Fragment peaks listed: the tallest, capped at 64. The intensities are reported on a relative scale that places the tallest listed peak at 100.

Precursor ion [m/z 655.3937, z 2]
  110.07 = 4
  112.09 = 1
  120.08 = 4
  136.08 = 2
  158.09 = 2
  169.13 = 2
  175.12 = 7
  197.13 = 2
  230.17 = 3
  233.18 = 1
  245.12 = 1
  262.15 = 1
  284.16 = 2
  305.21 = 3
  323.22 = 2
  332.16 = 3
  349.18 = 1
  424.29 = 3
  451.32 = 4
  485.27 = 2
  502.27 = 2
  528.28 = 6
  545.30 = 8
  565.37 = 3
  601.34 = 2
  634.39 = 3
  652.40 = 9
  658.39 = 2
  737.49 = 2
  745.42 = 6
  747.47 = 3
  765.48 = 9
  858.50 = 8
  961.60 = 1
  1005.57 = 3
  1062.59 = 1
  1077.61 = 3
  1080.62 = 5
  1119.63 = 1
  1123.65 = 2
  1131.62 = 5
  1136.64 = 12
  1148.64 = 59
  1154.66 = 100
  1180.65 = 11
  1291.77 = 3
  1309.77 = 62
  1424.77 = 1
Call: (tmtpro)-FISIPVSSR
Reliability: confident
PTMs: a TMTpro tag on the N-terminus
Elemental formula: C54[13C]7H101N13[15N]2O16
Precursor error: +0.2 ppm
Share of listed intensity explained: 23%
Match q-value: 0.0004
Organism: Rattus norvegicus
Assignments:
- 765.48: b4
- 652.40: b3
- 858.50: y8
- 545.30: y5
- 175.12: y1
- 528.28: y5-NH3
- 745.42: y7
- 120.08: imm(F)
- 634.39: b3-H2O
- 747.47: b4-H2O
- 565.37: b2
- 305.21: cleaved tag
- 332.16: y3-NH3
- 424.29: a1
- 737.49: a4
- 284.16: int. PVS
- 158.09: y1-NH3
- 658.39: y6
- 349.18: y3
- 961.60: b6
- 262.15: y2
- 112.09: imm(R-NH3)
- 245.12: y2-NH3

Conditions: Organism: Rattus norvegicus. The sample: material: hippocampus; time: young adult (8 weeks old at start); tmt mix: ethanol gavage and water gavage rats; fraction: 20. Digestion protease: trypsin. Instrument | Q Exactive HF.